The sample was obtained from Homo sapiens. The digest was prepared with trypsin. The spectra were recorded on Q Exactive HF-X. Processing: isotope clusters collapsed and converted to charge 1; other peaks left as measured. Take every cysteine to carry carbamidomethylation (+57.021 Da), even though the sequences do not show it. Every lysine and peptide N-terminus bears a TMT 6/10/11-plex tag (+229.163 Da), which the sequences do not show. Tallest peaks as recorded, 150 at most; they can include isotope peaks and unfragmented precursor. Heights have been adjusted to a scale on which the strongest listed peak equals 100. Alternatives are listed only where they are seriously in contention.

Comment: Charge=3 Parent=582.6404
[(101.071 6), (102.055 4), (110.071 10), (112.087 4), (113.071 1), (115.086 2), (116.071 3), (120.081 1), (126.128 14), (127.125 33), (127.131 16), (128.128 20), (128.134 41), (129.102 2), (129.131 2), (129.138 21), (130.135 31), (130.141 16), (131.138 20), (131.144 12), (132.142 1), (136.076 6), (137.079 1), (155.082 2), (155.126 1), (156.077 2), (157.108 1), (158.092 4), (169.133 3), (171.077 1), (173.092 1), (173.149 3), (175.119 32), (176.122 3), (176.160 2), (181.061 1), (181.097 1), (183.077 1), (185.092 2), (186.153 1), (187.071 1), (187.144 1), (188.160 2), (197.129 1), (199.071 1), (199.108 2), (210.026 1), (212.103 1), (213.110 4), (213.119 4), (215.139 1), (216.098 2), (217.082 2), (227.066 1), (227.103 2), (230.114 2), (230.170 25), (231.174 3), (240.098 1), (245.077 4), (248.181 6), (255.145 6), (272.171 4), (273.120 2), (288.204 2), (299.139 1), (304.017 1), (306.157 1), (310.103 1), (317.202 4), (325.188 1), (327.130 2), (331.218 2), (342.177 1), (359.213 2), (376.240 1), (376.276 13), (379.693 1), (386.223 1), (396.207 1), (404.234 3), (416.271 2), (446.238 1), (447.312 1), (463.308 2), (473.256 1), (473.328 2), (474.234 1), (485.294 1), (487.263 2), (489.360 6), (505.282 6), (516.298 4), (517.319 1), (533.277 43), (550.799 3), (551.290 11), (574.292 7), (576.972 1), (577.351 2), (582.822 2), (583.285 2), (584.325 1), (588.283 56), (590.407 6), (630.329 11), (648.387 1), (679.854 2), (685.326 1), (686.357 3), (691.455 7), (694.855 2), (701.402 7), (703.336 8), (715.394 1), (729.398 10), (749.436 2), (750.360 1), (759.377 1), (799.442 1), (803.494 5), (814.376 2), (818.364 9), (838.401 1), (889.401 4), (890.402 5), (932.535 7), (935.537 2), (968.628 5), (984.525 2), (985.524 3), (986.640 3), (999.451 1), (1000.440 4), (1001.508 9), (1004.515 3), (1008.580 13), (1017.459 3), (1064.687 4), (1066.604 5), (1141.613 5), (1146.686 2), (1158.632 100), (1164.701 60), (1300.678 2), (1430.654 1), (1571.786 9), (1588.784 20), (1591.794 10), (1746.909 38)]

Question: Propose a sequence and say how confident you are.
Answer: EGGDPEEKGVDR, high, 99%

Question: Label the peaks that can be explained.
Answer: 1158.63 y(8), 588.28 b(4), 128.13 reporter, 127.13 reporter, 175.12 y(1), 130.14 reporter, 230.17 whole tag, 129.14 reporter, 131.14 reporter, 128.13 reporter, 127.13 reporter, 130.14 reporter, 126.13 reporter, 131.14 reporter, 1571.79 b(11), 932.54 y(6), 1141.61 y(8)-NH3, 803.49 y(5), 112.09 Imm-R-NH3, 158.09 y(1)-NH3, 102.06 Imm-E, 176.12 y(1) 13C, 231.17 whole tag 13C, 359.21 b(1), 327.13 internal-GGDP, 1300.68 b(8), 331.22 a(1), 129.13 reporter, 814.38 b(6), 273.12 y(2)-NH3, 473.26 b(3), 446.24 y(4), 132.14 reporter 13C, 157.11 y(1)-H2O

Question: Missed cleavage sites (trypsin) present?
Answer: Uncut after K8; total 1.

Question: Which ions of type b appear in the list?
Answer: b1, b3, b4, b6, b8 and b11.

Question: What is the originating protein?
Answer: Multiple myeloma tumor-associated protein 2 (MMTAG2, Q9BU76), residues 106 to 117.

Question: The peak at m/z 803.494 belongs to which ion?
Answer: Ion: y(5). m/z: 803.494. Corresponds to the last 5 residues (KGVDR), charge 1+.